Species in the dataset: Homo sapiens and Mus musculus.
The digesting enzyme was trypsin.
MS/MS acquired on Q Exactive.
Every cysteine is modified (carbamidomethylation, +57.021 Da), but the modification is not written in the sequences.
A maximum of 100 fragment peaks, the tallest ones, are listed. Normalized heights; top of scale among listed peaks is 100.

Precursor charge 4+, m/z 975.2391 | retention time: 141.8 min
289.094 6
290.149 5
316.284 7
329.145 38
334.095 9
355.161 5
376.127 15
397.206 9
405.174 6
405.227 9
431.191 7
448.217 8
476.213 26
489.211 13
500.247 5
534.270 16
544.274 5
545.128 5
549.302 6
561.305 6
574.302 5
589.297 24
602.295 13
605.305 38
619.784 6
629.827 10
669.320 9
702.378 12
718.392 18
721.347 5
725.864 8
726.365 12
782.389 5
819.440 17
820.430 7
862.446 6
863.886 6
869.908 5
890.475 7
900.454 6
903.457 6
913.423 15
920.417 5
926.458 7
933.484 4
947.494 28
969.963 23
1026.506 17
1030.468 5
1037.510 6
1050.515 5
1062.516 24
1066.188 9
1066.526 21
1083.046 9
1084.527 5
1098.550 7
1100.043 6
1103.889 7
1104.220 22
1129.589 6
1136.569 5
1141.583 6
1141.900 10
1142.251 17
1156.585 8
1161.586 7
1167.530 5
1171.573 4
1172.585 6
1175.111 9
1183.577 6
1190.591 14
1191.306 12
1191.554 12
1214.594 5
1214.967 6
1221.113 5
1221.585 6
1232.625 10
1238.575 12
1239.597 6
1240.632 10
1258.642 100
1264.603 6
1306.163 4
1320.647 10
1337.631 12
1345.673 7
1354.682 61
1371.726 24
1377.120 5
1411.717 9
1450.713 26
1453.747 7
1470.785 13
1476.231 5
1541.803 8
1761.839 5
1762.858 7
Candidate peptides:
1. DAAAFLLSCQIPGLVKDCMEHAVLPVDGATLAEVMR (very strong, 99%)
Mods: only the fixed ones
Chemical formula: C169H277N45O52S4
Monoisotopic mass: 3896.9297 Da
Precursor error: -0.6 ppm
Explained intensity: 60%
Taxon: Homo sapiens
Neutral mass: 3896.927 Da
Order not fixed by the main ion series: D1-A4, S8-I11, G13-L14, K16-D17, C18-A22, V34-R36
Fragment ions:
y12: 1258.64
y25++: 1354.68
b4: 329.15
y5: 605.31
y9: 947.49
b5: 476.21
y13: 1371.73
y10: 1062.52
b6: 589.30
y30+++ iso1: 1104.22
y29+++ iso1: 1066.53
y6: 718.39
y7: 819.44
y4: 534.27
int(SCQ): 376.13
b11: 1190.59
y14: 1470.79
int(LSCQ): 489.21
b7: 702.38
y12++: 629.83
b24++: 1320.65
y12-H2O: 1240.63
y3: 405.23
y29+++: 1066.19
a5: 448.22
b31+++: 1098.55
y11: 1161.59
y8: 890.48
y30+++: 1103.89
y25-H2O++: 1345.67
y14-NH3: 1453.75
y25+++: 903.46
y31+++: 1141.58
b17++: 900.45
b11-H2O: 1172.59
int(CQ): 289.09
a6: 561.31
b19-NH3++: 1037.51
int(AAF): 290.15
b22++: 1214.59
y22++: 1221.11
b27++: 1476.23
y24++: 1306.16
y21++: 1171.57